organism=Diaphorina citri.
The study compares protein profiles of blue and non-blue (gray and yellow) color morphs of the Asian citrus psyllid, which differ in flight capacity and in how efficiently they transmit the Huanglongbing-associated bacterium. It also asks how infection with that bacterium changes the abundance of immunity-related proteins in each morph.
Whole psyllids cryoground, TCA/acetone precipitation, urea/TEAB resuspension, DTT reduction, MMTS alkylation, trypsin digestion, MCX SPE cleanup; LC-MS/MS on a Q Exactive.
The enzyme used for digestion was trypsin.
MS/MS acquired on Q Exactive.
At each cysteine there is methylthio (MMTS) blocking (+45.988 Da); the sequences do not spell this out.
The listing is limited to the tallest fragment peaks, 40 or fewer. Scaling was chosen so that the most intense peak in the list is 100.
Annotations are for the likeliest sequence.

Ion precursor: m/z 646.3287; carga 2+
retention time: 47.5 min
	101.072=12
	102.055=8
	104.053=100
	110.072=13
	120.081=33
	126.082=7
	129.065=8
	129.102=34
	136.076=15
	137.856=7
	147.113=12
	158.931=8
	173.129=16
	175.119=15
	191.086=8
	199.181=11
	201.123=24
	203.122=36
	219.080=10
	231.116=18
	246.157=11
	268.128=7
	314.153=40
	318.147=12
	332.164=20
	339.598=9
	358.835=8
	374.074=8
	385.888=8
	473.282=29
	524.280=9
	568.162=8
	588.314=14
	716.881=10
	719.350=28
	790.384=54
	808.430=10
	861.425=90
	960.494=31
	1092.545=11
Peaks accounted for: 175.12 [y1], 246.16 [y2], 473.28 [y4], 588.31 [y5], 719.35 [y6], 790.38 [y7], 861.43 [y8], 960.49 [y9], 201.12 [b2], 332.16 [b3], 314.15 [b3-H2O], 173.13 [a2], 191.09 [internal SM-CO], 203.12 [internal MV-CO], 219.08 [internal SM], 231.12 [internal MV], 318.15 [internal SMV], 101.07 [Q immonium], 104.05 [M immonium]
Suggested sequence: LSMVAAMDQVAR - 0.99
Theoretical neutral mass: 1290.6424 Da
Error: +0.3 ppm
Protein match: Vitellogenin-A1-like (LOC103523199, A0A3Q0JK51)
Protein positions: 1444-1455
Taxon: Diaphorina citri
Precursor neutral mass: 1290.643 Da
Residues the ladder does not order: L1-S2, Q9-V10